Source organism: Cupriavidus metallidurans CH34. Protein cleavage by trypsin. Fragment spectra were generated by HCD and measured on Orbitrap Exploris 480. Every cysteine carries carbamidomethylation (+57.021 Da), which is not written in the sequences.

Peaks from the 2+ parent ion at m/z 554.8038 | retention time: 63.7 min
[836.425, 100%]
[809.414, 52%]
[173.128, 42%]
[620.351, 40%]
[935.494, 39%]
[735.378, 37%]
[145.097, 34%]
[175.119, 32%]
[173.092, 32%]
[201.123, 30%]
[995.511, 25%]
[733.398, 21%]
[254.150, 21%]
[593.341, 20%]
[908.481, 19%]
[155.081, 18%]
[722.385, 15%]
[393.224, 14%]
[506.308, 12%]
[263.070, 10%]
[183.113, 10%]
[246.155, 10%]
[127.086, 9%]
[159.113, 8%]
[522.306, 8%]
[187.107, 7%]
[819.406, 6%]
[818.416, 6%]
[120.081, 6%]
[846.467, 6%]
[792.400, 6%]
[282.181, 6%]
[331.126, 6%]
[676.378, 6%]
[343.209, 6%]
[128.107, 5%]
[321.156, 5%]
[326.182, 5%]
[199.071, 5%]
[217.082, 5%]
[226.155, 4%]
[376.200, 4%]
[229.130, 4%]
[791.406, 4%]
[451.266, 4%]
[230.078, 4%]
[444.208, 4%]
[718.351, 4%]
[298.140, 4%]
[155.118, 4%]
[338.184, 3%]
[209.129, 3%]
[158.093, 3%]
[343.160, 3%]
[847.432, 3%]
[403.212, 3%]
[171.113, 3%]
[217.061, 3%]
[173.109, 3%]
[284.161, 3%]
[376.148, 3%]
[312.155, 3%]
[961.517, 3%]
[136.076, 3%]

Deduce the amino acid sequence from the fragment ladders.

Precursor m/z = 554.8038, charge = 2+, neutral mass = 1107.593 Da.

y ladder, starting at 19.018 for water plus a proton, read from the C-terminus:
y1 175.119: +156.101 = R
y2 338.184: +163.065 = Y
y3 451.266: +113.082 = L/I
y4 522.306: +71.040 = A
y5 593.341: +71.035 = A
y6 722.385: +129.044 = E
y7 809.414: +87.029 = S
y8 908.481: +99.067 = V
y9 995.511: +87.030 = S
Subtract the last y ion from the whole peptide (MH+): 113.09 = L/I

LSVSEAALYR, calculated mass 1107.592 Da, is the peptide that was matched. The mass differences alone cannot distinguish L from I.

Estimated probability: 99%
Assignments:
| m/z | ion |
|---|---|
| 809.414 | y7 |
| 173.128 | a2 |
| 175.119 | y1 |
| 201.123 | b2 |
| 995.511 | y9 |
| 593.341 | y5 |
| 908.481 | y8 |
| 722.385 | y6 |
| 183.113 | b2-H2O |
| 522.306 | y4 |
| 282.181 | b3-H2O |
| 321.156 | y2-NH3 |
| 791.406 | y7-H2O |
| 451.266 | y3 |
| 338.184 | y2 |
| 158.093 | y1-NH3 |
| 136.076 | immonium Y |
Likely interfering peptide: ATVTDNLFAR (2+, m/z 554.29): b2 173.092, y2 246.155, y3 393.224, y4 506.308, y5 620.351, y6 735.378, y7 836.425, y8 935.494